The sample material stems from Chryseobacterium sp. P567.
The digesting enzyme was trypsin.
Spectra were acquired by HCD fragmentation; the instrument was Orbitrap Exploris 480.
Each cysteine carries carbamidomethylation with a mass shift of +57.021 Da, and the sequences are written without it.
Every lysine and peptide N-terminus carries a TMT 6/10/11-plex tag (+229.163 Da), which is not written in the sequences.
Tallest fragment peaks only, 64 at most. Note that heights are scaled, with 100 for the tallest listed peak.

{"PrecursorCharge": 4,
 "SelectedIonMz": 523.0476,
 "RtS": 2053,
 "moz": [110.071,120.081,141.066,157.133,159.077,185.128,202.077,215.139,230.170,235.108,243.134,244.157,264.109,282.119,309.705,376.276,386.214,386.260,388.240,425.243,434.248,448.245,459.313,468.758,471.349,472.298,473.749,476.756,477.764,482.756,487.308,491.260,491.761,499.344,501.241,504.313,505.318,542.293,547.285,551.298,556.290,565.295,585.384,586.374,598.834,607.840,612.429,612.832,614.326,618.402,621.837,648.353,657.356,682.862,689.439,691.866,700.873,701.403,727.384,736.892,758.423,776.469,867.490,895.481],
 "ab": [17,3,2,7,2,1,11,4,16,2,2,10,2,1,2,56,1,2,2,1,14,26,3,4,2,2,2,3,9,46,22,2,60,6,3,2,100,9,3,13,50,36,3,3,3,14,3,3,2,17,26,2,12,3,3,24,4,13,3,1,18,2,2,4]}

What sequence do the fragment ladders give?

The neutral mass is 2088.161 Da for the 4+ precursor at m/z 523.0476.

y ladder (C-terminus first), start = water + proton (19.018):
y1 376.276: +357.258 = K(+229.16)
y2 505.318: +129.042 = E
y3 618.402: +113.084 = L/I
y4 689.439: +71.037 = A
y5 776.469: +87.030 = S
MH+ minus the last y ion: 1312.70 = residues left unassigned

Starting from a proton (1.007), the b series reads from the N-terminus:
b2 388.240: +387.233 = a gap that may be A + S, or G + T, after taking off the terminal +229.16 (this step gives no order)
b3 487.308: +99.068 = V
b4 586.374: +99.066 = V
b5 701.403: +115.029 = D
b6 758.423: +57.020 = G
b7 895.481: +137.058 = H

Across the two ladders, b 895.481 to the complement of y 776.469: 418.23 = residues left unassigned

Putting the steps together: [387.233]VVDGH[418.23]SALEK. This is not a full sequence. L = Leu or Ile.

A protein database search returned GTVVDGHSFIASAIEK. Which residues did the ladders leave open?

[TMT6plex]-GT weighs 387.232, for the gap of 387.233.
SFIA weighs 418.222, for the gap of 418.23.
Peptide mass: 2088.162 Da (calculated).

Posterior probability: 0.99
Marked peaks:
imm H	110.071
imm F	120.081
internal AS-H2O	141.066
internal IA-CO	157.133
internal AS	159.077
internal IA	185.128
internal IE-CO	215.139
intact tag	230.170
internal SF	235.108
internal IE	243.134
y2-H2O²⁺	244.157
internal GHS-H2O	264.109
internal GHS	282.119
y3²⁺	309.705
y1	376.276
b2	388.240
b7²⁺	448.245
a3	459.313
b8-H2O²⁺	482.756
b3	487.308
b8²⁺	491.761
y2	505.318
b9-H2O²⁺	556.290
b9²⁺	565.295
b4	586.374
b10-H2O²⁺	612.832
y3	618.402
b10²⁺	621.837
b11-H2O²⁺	648.353
b11²⁺	657.356
y4	689.439
b12-H2O²⁺	691.866
b12²⁺	700.873
b5	701.403
b13-H2O²⁺	727.384
b6	758.423
y5	776.469
a7	867.490
b7	895.481